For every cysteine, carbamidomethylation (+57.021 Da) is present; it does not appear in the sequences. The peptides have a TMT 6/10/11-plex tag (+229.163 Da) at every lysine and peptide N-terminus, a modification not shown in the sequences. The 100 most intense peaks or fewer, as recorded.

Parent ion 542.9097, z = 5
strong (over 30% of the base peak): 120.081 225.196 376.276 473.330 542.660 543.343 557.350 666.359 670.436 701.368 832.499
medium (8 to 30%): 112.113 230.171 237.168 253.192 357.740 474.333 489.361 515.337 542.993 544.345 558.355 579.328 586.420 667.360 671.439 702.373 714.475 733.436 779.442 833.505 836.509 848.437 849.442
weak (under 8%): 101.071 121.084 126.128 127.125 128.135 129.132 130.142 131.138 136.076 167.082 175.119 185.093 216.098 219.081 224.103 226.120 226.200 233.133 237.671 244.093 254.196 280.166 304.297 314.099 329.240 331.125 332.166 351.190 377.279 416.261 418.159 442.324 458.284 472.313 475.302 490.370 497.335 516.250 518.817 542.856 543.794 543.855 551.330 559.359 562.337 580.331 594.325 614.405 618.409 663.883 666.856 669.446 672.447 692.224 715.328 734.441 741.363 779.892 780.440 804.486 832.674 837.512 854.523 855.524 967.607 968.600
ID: VLDLPSLSSQDPAGPSLAM[+15.9949]LPK
Assignment confidence: firm
Alternatives: nothing close
Formula: C115[13C]8H206N26[15N]2O37S; Monoisotopic mass: 2709.5028 Da; Matched intensity: 40%; Bonds covered: 12 of 21; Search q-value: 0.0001; Source protein: Inter alpha-trypsin inhibitor, heavy chain 4 (Itih4, F7EYF5); Protein's organism: Rattus norvegicus; Observed mass: 2709.512 Da
Annotated peaks: 473.330 is y2; 557.350 is b3; 670.436 is b4; 376.276 is y1; 237.168 is y2^2+; 474.333 is y2 iso1; 671.439 is b4 iso1; 586.420 is y3; 836.509 is b6-H2O; 558.355 is b3 iso1; 230.171 is tag ion; 130.142 is reporter; 331.125 is internal SQD; 854.523 is b6; 131.138 is reporter; 128.135 is reporter; 127.125 is reporter; 126.128 is reporter; 129.132 is reporter; 377.279 is y1 iso1; 967.607 is b7; 804.486 is y5; 226.120 is internal PAG; 855.524 is b6 iso1; 418.159 is internal SSQD; 551.330 is y8^2+; 237.671 is y2^2+ iso1; 837.512 is b6-H2O iso1; 101.071 is imm. Q; 442.324 is b2; 516.250 is internal PSLAM[+15.9949]; 329.240 is b1; 663.883 is y11^2+; 672.447 is b4 iso2; 332.166 is internal LAM[+15.9949]; 559.359 is b3 iso2
Looks chimeric with: ELNDFISYLQR, 3+, precursor 542.96. Ions: 175.119 is y1; 416.261 is y3; 579.328 is y4; 666.359 is y5; 701.368 is b4; 779.442 is y6; 848.437 is b5

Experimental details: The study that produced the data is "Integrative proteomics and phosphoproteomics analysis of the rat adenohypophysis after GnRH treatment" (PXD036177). The sample was taken from Rattus norvegicus. Sample details: material: adenohypophysis; multiplexed conditions: negative control and GnRH (gonadorelin) treated. The protein sample was treated with trypsin for digestion. Fragmentation: HCD; instrument: Q Exactive HF.